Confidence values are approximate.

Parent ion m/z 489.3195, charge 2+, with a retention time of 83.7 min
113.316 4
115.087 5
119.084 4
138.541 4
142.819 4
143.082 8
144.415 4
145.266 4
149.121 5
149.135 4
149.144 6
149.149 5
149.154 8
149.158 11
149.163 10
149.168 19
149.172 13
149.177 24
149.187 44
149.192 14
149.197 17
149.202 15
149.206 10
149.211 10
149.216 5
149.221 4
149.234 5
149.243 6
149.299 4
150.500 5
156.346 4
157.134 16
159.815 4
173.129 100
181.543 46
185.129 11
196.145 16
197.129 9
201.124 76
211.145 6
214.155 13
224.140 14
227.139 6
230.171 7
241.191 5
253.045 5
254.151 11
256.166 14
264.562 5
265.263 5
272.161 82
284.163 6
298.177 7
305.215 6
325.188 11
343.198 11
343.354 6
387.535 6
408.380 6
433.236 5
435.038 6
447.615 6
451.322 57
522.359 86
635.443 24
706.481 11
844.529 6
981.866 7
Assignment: SLAALAK(tmtpro) (prob. 95%)
Modified residues: a TMTpro tag on K7; Chemical formula: C38[13C]7H81N9[15N]2O12; Error: +0.3 ppm; Matched intensity: 53%; Bond coverage: 5 of 6; From protein: Large ribosomal subunit protein bL20m (Mrpl20, Q9CQL4); Location: 115-121; Species: Mus musculus; Order not fixed by the main ion series: S1-L2
Marked peaks: 115.087 = internal-AA-CO; 143.082 = internal-AA; 157.134 = internal-LA-CO; 173.129 = a2+; 185.129 = internal-LA; 201.124 = b2+; 254.151 = b3-H2O+; 256.166 = internal-LAA; 272.161 = b3+; 305.215 = tag ion; 325.188 = b4-H2O+; 343.198 = b4+; 451.322 = y1+; 522.359 = y2+; 635.443 = y3+; 706.481 = y4+

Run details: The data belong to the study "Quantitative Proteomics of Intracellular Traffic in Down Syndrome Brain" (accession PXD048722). The sample under study is from Mus musculus. Cortex synaptic (Triton-insoluble) fraction; urea/thiourea extraction, barocycler trypsin digestion, TMTpro 16plex labelling, high-pH reversed-phase fractionation with concatenation; nanoLC C18 on Orbitrap Eclipse with FAIMS (CV -45/-60/-75), HCD MS2. Conditions of this sample: strain: Ts65Dn x B6C3F1 offspring; material: cerebral cortex synaptic fraction; extract: Triton-insoluble synaptic fraction. The proteins had been digested by trypsin.